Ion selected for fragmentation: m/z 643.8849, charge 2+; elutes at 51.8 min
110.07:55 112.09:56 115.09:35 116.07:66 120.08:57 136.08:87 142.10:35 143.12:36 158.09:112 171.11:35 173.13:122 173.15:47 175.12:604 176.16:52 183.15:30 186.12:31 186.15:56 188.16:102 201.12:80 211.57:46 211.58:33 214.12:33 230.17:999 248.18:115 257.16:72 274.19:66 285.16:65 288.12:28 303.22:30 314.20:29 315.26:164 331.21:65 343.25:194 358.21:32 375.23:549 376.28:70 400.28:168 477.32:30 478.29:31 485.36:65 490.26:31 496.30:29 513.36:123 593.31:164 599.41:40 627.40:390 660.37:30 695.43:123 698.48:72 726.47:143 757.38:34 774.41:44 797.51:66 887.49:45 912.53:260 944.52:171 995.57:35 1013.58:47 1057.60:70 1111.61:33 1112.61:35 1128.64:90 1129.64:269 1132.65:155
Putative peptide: [TMT6plex]-LGLNVADTVR
ID confidence: very strong
Calculated mass: 1285.7557 Da | Observed mass: 1285.755 Da | Stretches of unproven order: none
Labelled peaks:
110.07 55 unknown
112.09 56 imm R-NH3
115.09 35 unknown
116.07 66 unknown
120.08 57 unknown
136.08 87 unknown
142.10 35 unknown
143.12 36 int GL-CO
158.09 112 y1-NH3
171.11 35 int GL
173.13 122 int TV-CO
173.15 47 unknown
175.12 604 y1
176.16 52 unknown
183.15 30 unknown
186.12 31 int NV-CO
186.15 56 unknown
188.16 102 unknown
201.12 80 int TV
211.57 46 unknown
211.58 33 unknown
214.12 33 int NV
230.17 999 whole tag
248.18 115 unknown
257.16 72 y2-NH3
274.19 66 y2
285.16 65 int GLN
288.12 28 int ADT
303.22 30 unknown
314.20 29 unknown
315.26 164 a1
331.21 65 unknown
343.25 194 b1
358.21 32 y3-NH3
375.23 549 y3
376.28 70 unknown
400.28 168 b2
477.32 30 unknown
478.29 31 unknown
485.36 65 a3
490.26 31 y4
496.30 29 unknown
513.36 123 b3
593.31 164 unknown
599.41 40 a4
627.40 390 b4
660.37 30 y6
695.43 123 unknown
698.48 72 a5
726.47 143 b5
757.38 34 y7-NH3
774.41 44 y7
797.51 66 b6
887.49 45 y8
912.53 260 b7
944.52 171 y9
995.57 35 b8-H2O
1013.58 47 b8
1057.60 70 unknown
1111.61 33 unknown
1112.61 35 unknown
1128.64 90 unknown
1129.64 269 unknown
1132.65 155 unknown

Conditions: Species sampled: Synechococcus elongatus PCC 7942 = FACHB-805. The digesting enzyme was trypsin. Spectrometer: Q Exactive HF.